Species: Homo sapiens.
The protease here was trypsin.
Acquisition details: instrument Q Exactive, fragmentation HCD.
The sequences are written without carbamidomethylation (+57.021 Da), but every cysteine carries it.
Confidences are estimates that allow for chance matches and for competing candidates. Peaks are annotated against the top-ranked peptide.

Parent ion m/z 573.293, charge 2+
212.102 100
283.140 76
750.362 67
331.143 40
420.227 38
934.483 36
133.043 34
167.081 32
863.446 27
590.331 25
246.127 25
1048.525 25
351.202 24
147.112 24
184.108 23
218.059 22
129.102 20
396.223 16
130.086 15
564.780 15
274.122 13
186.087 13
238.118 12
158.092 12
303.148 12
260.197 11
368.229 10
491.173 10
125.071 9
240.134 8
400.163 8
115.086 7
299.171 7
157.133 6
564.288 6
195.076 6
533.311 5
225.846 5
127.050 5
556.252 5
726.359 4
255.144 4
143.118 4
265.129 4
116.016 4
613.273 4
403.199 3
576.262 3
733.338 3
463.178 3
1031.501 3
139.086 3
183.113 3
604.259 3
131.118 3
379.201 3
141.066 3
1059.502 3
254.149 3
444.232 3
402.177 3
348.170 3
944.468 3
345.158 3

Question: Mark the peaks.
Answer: 129.102 y1-18 | 130.086 y1-17 | 133.043 immonium C(cam) | 147.112 y1 | 158.092 int. NA-28 | 184.108 a2 | 186.087 int. NA | 195.076 b2-17 | 212.102 b2 | 218.059 int. CG | 246.127 int. IC-28 | 255.144 a3 | 260.197 y2 | 265.129 b3-18 | 274.122 int. IC | 283.140 b3 | 299.171 int. NAI | 331.143 int. ICG | 345.158 int. AIC | 368.229 a4 | 379.201 b4-17 | 396.223 b4 | 402.177 int. AICG | 403.199 y3-17 | 420.227 y3 | 491.173 int. CGIC | 533.311 y4 | 556.252 b5 | 564.288 p-18^2 | 564.780 p-17^2 | 590.331 y5 | 613.273 b6 | 726.359 b7 | 733.338 y6-17 | 750.362 y6 | 863.446 y7 | 934.483 y8 | 1031.501 y9-17 | 1048.525 y9

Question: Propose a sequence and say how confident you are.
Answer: PNAICGICLK
Confidence: 0.99

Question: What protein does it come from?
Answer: PHD finger protein 10 (PHF10, Q8WUB8), residues 376 to 385.

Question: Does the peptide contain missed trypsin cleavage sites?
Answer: None were missed.

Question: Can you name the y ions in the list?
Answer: y1, y2, y3, y4, y5, y6, y7, y8 and y9.